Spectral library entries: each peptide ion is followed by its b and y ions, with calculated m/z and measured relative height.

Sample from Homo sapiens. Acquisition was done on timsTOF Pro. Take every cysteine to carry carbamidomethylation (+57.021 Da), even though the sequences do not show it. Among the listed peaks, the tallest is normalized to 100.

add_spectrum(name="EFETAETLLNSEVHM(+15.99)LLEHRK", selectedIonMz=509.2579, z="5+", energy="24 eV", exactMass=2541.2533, peaks=[(440.273,31,"y3"),(578.246,89,"b5"),(707.288,37,"b6"),(754.886,100,"y12^2"),(1079.578,71,"y8")])

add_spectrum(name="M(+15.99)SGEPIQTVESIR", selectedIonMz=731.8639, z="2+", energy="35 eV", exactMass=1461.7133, peaks=[(235.075,36,"b2"),(288.203,73,"y2"),(292.096,39,"b3"),(375.235,29,"y3"),(421.139,100,"b4"),(504.278,91,"y4"),(518.192,32,"b5"),(603.346,27,"y5"),(631.276,69,"b6"),(704.394,25,"y6"),(759.334,30,"b7"),(832.452,70,"y7"),(945.536,30,"y8"),(1042.589,81,"y9"),(1171.632,31,"y10"),(1228.653,5,"y11")])

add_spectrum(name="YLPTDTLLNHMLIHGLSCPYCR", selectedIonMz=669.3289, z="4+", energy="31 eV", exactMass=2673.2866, peaks=[(575.250,100,"y9^2"),(590.282,32,"b5"),(595.266,67,"y4"),(753.854,15,"y12^2"),(755.296,73,"y5"),(822.384,26,"y13^2"),(842.328,50,"y6"),(879.405,82,"y14^2"),(935.947,26,"y15^2"),(955.412,56,"y7"),(1151.051,59,"y19^2"),(1250.595,35,"b21^2")])